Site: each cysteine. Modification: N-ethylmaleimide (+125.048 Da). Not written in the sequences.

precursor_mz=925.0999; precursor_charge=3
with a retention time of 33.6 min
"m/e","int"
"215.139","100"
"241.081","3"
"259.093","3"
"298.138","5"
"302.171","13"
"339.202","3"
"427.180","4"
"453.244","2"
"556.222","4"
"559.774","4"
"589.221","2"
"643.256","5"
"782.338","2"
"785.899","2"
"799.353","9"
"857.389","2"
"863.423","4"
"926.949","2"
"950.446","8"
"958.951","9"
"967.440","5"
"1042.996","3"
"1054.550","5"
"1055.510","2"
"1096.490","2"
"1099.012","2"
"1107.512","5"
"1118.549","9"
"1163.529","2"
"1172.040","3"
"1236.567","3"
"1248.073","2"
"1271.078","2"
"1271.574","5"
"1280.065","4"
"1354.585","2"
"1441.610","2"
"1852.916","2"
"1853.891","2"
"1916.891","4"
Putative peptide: KTM(+15.99)KETQSPAPLQNSSGDPAEEESPV
Confidence in the match: 90%
Modified residues: oxidation on M3
Elemental formula: C114H185N31O47S
Theoretical neutral mass: 2772.2760 Da
Precursor mass error: +0.7 ppm
Matched intensity: 86%
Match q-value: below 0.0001
Protein: Monocarboxylate transporter 1 (Slc16a1, P53987)
Position in protein: 469-494
Observed mass: 2772.278 Da
Explained peaks: {"y2": 215.139, "y3": 302.171, "b18^2+": 958.951, "b10": 1118.549, "b8": 950.446, "internal PAE": 298.138, "internal PAEEES": 643.256, "b24-17^2+": 1271.574, "b21^2+": 1107.512, "b10-64": 1054.550, "internal PAEEE": 556.222, "b24^2+": 1280.065, "internal PAEE": 427.180, "b10^2+": 559.774, "b18": 1916.891, "b7": 863.423, "internal PLQ": 339.202, "internal EE-18": 241.081, "b20^2+": 1042.996, "b23^2+": 1236.567, "b22^2+": 1172.040, "internal EE": 259.093, "internal PLQN": 453.244, "y8": 857.389, "b24-18^2+": 1271.078, "b22-17^2+": 1163.529, "b21-17^2+": 1099.012, "b14^2+": 785.899}

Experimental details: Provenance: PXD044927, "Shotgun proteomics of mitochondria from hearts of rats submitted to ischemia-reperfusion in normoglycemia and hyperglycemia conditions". Sample source (organism): Rattus norvegicus. The sample: material: cardiac mitochondria; treatment: ex vivo ischemia-reperfusion; medium: hyperglycemic Krebs-Henseleit buffer. For digestion, trypsin was used. What were the spectra measured on? Q Exactive HF.